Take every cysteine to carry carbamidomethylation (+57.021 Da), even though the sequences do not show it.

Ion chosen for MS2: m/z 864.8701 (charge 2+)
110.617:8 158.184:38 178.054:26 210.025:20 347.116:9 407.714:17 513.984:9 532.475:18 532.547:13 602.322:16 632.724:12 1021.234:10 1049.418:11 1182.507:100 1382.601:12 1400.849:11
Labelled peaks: b2 = 347.116, y9 = 1182.507, y11 = 1382.601
Best hit: WCSLPYEDSTWER
Confidence: 60%

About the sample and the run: The specimen is from Homo sapiens. The sample: strain: HEK293; material: nuclear extract; extract: biotinylated RNA oligonucleotide pull-down. The protein sample was treated with trypsin for digestion. Acquired on Q Exactive. These are deconvoluted peaks, so an ion of higher charge, the precursor included, can appear at its 1+ m/z.